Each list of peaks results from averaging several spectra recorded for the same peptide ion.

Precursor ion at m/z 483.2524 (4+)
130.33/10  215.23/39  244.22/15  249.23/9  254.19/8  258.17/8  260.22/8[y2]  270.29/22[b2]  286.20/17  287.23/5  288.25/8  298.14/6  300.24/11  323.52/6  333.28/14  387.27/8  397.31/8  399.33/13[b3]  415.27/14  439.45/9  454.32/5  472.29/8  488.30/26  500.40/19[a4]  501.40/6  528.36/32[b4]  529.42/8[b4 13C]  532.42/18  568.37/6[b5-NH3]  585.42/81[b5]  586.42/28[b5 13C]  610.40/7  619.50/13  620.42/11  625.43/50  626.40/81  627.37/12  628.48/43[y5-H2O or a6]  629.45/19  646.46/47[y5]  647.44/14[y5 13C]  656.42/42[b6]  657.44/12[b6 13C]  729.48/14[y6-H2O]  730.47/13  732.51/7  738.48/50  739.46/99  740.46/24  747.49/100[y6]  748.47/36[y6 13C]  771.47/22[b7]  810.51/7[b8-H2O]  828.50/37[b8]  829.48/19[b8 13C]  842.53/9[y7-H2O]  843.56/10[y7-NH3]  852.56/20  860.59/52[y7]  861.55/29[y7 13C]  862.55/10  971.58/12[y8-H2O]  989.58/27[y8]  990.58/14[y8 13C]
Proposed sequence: LREEGADGLELTDDRIK, 0.99
Modified residues: none
Formula: C80H136N24O31
Intensity explained: 53%
Cleavages seen: 12 of 16
Stretches of unproven order: L1-R2, D13-R15, I16-K17

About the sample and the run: Species of origin: Zea mays. Fragment ions were generated by HCD. Fragments were measured at unit resolution, so match them within 0.5 m/z.